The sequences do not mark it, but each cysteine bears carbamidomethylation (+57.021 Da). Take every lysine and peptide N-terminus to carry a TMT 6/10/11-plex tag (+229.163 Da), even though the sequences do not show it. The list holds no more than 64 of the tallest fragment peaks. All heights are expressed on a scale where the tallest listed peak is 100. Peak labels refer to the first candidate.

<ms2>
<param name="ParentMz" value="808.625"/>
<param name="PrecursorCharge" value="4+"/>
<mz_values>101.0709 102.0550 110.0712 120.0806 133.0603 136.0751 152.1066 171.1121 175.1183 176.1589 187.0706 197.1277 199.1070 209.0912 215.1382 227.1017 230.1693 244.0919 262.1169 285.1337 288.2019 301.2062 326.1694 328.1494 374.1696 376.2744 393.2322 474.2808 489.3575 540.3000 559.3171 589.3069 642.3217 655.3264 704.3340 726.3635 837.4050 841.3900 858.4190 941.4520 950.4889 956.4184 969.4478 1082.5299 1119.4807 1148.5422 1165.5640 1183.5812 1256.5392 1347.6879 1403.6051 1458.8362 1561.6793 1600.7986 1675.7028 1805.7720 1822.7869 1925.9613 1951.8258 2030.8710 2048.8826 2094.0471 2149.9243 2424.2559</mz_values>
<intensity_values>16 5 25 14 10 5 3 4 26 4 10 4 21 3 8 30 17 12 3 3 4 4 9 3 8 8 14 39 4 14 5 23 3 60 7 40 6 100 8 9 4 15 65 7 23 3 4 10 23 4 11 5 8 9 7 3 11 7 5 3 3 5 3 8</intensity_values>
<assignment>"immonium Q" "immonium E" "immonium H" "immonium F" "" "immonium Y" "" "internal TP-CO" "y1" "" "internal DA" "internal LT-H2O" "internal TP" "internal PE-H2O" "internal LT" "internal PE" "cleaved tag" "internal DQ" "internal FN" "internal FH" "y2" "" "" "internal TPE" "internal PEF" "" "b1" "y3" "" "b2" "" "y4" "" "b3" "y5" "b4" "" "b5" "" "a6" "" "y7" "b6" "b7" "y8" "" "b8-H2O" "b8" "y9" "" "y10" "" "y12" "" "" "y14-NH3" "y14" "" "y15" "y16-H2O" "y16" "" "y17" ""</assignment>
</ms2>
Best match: YFDADQLTPEFNGTFHYDHDDWIR - 0.99
Molecular formula: C146[13C]4H200N35[15N]O45
Intensity explained: 86%
Backbone bonds with an ion: 20 of 23
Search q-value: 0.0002
Organism: Nematostella vectensis

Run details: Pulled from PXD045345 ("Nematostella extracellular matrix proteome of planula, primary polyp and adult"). The sample under study is from Nematostella vectensis. Conditions of this sample: material: decellularized mesoglea (extracellular matrix). Digestion enzyme: trypsin. Mass spectrometer used: Q Exactive.